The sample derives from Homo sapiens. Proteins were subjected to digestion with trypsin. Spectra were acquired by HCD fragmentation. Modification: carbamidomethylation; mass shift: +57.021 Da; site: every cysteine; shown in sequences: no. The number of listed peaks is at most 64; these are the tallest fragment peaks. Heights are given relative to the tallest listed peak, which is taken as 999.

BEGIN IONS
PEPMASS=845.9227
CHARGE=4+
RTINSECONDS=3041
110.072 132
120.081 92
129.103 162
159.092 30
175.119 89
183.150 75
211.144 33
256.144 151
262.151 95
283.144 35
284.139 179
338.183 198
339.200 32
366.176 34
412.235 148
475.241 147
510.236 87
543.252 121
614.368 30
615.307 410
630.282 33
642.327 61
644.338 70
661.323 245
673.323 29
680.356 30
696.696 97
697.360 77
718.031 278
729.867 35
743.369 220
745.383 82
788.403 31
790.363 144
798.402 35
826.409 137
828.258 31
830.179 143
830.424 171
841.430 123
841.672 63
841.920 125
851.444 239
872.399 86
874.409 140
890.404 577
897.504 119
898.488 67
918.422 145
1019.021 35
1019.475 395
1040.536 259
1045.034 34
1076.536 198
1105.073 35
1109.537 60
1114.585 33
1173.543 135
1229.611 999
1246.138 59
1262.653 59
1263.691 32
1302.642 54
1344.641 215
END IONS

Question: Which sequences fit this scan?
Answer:
1. ERQESLM[+15.9949]PWKPQLFHLDPITQEWHYR [confident]

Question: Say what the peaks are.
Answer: 1229.611 (y9); 890.404 (b7); 615.307 (y9++); 1019.475 (y7); 718.031 (b17+++); 1040.536 (y16++); 661.323 (y4); 743.369 (b6); 1344.641 (y10); 1076.536 (b17++); 338.183 (y2); 284.139 (internal PW); 256.144 (internal PW-CO); 412.235 (internal PWK); 475.241 (y3); 918.422 (y6); 790.363 (y5); 826.409 (b7-CH4SO); 1173.543 (b9); 110.072 (imm. H); 841.920 (precursor-NH3++++ M+1); 841.430 (precursor-H2O++++); 543.252 (b4); 120.081 (imm. F); 175.119 (y1); 510.236 (y7++); 872.399 (b7-H2O); 183.150 (internal PI-CO); 841.672 (precursor-NH3++++); 1109.537 (b9-CH4SO); 1246.138 (y19++); 1019.021 (b16++); 366.176 (internal HLD); 211.144 (internal PI); 630.282 (b5); 339.200 (internal PQL); 159.092 (imm. W)

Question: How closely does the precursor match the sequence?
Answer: Against the calculated m/z of 845.9213, the error is +1.7 ppm.

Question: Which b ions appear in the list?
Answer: b4, b5, b6, b7, b9, b16 and b17.

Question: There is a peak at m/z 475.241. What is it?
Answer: m/z 475.241 represents y3, namely the last 3 residues (HYR), charge 1+.

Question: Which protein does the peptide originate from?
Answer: Oxysterol-binding protein-related protein 5 (OSBPL5, Q9H0X9), residues 683 to 708.